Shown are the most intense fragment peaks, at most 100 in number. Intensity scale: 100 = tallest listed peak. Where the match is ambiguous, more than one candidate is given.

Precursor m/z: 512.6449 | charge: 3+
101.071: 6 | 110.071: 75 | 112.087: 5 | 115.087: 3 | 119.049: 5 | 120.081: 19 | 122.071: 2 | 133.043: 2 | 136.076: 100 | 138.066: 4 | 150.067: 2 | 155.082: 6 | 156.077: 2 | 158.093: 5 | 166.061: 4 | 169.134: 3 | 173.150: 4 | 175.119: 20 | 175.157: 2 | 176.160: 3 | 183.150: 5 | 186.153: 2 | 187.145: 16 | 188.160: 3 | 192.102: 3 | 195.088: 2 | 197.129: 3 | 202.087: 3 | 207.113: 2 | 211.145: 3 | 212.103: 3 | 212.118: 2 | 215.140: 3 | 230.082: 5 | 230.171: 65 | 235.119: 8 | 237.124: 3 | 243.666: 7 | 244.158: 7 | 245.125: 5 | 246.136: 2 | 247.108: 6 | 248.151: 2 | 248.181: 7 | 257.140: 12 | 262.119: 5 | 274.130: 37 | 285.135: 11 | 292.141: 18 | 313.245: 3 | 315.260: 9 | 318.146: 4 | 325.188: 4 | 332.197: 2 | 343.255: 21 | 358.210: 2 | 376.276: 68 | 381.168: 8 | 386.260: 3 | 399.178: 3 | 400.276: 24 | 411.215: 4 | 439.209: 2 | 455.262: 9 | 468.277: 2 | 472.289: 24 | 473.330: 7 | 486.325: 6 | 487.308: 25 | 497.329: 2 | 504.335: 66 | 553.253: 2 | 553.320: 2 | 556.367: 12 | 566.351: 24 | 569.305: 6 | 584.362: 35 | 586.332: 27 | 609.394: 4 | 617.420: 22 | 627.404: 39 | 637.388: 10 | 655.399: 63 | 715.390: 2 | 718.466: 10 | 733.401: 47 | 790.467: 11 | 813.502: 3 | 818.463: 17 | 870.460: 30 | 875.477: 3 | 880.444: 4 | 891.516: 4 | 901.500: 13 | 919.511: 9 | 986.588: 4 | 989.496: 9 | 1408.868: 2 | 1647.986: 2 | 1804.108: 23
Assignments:
ion	m/z
Imm-Q	101.071
Imm-Y	136.076
internal GP	155.082
internal TL-CO	187.145
internal TL-H2O	197.129
internal TL	215.140
intact tag	230.171
y2-NH3++	244.158
a1	315.260
b1	343.255
y1	376.276
b2	400.276
y6-NH3++	468.277
y2-H2O	486.325
y2-NH3	487.308
b3	497.329
y2	504.335
a4	556.367
b4-H2O	566.351
b4	584.362
y3	617.420
a5	627.404
b5-H2O	637.388
b5	655.399
y4	718.466
a6	790.467
b6	818.463
a7	891.516
b7-H2O	901.500
b7	919.511
Best candidate: [TMT6plex]-LGPSAYTLQK[TMT6plex]
Confidence in the match: firm
Competing matches: -
Mods: a TMT 6/10/11-plex tag on the N-terminus and a TMT 6/10/11-plex tag on K10; Chemical formula: C65[13C]8H120N14[15N]2O19; Precursor mass error: +0.3 ppm; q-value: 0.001; Neutral mass: 1534.913 Da; Residues the ladder does not order: none

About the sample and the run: The sample analysed here came from Homo sapiens. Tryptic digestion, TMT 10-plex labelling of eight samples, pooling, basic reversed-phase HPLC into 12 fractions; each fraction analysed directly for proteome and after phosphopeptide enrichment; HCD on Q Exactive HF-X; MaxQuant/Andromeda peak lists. The sample: strain: iPSC line with NKX2-1 GFP and SFTPC tdTomato reporters; material: iPSC-derived alveolar epithelial type 2 cells; genotype: doxycycline-inducible KRAS G12D in AAVS1; extract: whole proteome; tmt mix: doxycycline vs vehicle. Proteins were proteolysed with trypsin. Spectra were acquired on Q Exactive HF-X. Where isotope peaks gave a fragment's charge, it was converted to its singly charged m/z.